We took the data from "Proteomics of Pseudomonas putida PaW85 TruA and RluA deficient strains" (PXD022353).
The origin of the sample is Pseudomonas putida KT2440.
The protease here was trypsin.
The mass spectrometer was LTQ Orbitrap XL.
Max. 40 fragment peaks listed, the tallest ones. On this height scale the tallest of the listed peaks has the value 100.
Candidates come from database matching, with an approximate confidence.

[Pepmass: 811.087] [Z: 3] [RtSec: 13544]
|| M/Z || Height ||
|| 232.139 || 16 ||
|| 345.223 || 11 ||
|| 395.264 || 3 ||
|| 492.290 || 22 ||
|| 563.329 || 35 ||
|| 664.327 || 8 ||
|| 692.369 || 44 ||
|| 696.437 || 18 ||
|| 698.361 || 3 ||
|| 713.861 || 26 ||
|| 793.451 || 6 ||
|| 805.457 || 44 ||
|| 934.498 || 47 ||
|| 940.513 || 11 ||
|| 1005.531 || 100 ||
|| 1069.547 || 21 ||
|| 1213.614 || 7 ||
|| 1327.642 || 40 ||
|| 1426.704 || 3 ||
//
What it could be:
  VVDRLLDEESGNVAELEAFIGR (prob. 0.99)
Modified residues: none | Formula: C105H171N29O37 | Monoisotopic mass: 2430.2391 Da | Cleavages seen: 12 of 21 | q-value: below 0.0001 | From protein: Endoribonuclease G (RNAse G) (rng, Q88PB3) | Residues: 444-465
Interpreted peaks:
232.14	y2
345.22	y3
492.29	y4
563.33	y5
664.33	b12++
692.37	y6
696.44	b6
713.86	b13++
793.45	b7-H2O
805.46	y7
934.50	y8
940.51	b8
1005.53	y9
1069.55	b9
1327.64	b12
1426.70	b13